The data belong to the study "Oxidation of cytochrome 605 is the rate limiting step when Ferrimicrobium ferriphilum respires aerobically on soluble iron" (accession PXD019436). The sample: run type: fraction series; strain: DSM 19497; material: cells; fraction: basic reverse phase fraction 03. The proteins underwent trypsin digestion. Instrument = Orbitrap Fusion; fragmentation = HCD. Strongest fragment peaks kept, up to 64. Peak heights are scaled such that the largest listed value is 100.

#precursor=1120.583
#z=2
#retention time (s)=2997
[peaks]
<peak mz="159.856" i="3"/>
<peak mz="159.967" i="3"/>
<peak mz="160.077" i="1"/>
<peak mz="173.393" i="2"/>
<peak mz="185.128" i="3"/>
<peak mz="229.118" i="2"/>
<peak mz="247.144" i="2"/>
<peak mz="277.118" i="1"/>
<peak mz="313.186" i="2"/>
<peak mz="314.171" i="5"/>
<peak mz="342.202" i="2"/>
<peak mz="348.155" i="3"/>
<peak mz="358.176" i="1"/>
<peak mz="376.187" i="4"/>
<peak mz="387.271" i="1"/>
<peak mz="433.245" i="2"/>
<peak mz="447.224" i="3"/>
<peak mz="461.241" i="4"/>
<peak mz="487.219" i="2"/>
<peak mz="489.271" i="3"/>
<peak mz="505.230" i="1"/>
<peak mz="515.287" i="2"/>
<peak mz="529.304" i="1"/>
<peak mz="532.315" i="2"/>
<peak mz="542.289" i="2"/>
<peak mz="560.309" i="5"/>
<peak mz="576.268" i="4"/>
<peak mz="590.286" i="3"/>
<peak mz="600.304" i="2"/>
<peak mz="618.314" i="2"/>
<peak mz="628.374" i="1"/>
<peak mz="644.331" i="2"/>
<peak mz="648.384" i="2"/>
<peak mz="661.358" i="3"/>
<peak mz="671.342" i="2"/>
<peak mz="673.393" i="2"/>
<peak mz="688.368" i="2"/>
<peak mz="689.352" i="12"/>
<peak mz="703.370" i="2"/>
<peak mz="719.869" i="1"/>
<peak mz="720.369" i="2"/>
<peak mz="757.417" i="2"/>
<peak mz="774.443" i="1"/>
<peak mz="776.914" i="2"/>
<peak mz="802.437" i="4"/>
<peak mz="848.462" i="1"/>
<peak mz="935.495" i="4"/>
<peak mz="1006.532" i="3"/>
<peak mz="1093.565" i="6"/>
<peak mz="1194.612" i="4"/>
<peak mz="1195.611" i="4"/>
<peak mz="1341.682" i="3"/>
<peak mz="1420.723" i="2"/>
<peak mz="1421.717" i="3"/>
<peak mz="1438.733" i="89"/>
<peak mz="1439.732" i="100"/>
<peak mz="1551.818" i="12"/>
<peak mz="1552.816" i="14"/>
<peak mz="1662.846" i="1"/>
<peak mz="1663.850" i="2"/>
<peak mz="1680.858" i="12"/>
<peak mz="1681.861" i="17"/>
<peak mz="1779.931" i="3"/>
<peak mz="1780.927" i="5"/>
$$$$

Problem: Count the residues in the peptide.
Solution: It contains 20 residues.

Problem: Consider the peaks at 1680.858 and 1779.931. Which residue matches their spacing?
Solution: The spacing of 99.073 matches valine (V), whose residue mass is 99.068.

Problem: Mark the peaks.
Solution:
y3 +VLR 387.271
y5 +FN 648.384
y7 +AE 848.462
y8 +S 935.495
y9 +A 1006.532
y10 +S 1093.565
y11 +T 1194.612
y12 +F 1341.682
y12²⁺ 671.342
y13 +P 1438.733
y13²⁺ 719.869
y14 +L 1551.818
y15 +E 1680.858
y16 +V 1779.931
b2 +LA 185.128
b3 +Q(+0.98) 314.171
b4 +F 461.241
b5 +V 560.309
b6 +E 689.352
b7 +L 802.437
y13-H2O 1420.723
y13-NH3 1421.717
y15-H2O 1662.846
a4 433.245
a5 532.315
a6 661.358
a7 774.443
internal-VE 229.118
internal-FV 247.144
internal-Q(+0.98)F 277.118
internal-VEL 342.202
internal-AQ(+0.98)F 348.155
internal-Q(+0.98)FV 376.187
internal-AQ(+0.98)FV 447.224
internal-FVEL 489.271
internal-Q(+0.98)FVE 505.230
y13²⁺ 13C 720.369
y11 13C 1195.611
y13 13C 1439.732
y14 13C 1552.816
y15-H2O 13C 1663.850
y15 13C 1681.861
y16 13C 1780.927

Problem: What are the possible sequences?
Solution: LAQ(+0.98)FVELPFTSASAEFNVLR
Match probability: 98%
Other contenders: -

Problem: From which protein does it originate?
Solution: Bacterial extracellular solute-binding protein (FEAC_09250, A0A0D8FVB3), residues 279 to 298.